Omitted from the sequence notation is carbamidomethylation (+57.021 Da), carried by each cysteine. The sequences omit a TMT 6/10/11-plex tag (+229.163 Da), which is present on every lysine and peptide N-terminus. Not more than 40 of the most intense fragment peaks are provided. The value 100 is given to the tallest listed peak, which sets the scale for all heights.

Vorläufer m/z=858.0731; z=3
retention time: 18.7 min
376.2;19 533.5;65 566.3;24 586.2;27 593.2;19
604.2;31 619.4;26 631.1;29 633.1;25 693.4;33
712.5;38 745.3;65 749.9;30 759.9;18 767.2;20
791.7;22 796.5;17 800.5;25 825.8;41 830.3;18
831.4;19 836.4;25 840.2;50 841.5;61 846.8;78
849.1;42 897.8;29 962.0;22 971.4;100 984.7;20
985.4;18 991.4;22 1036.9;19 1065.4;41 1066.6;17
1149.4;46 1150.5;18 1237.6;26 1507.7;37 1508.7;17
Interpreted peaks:
376.2	y1
533.5	y7++
566.3	b9-H2O++
604.2	y3
619.4	y9++
712.5	y10++
745.3	b12-H2O++
767.2	y4
791.7	y12++
846.8	b14++
984.7	b16++
991.4	b7
1065.4	y7
1066.6	y7 13C
1149.4	b9
1150.5	b9 13C
1237.6	y9
1507.7	b12
1508.7	b12 13C
Suggested sequence: MEIDDGTSAWGDPSNYNNK
Confidence in the match: near certain, 99%
Lower-ranked matches: none found
PTMs: only the fixed ones | Share of listed intensity explained: 49% | Organism: Homo sapiens | Stretches of unproven order: M1-T7, S8-A9, G11-D12, P13-S14

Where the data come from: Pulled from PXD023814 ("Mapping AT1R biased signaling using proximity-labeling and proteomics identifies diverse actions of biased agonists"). Source species: Homo sapiens. Recorded for this sample: material: cells (streptavidin-enriched proximity-labeled proteins); genotype: doxycycline-inducible AT1R-APEX overexpression; extract: biotin-streptavidin enrichment; method: TMT multiplexed labeling, Orbitrap. The protein sample was treated with trypsin for digestion. Fragmentation technique: CID. The fragment scans are low resolution (about ±0.5 m/z).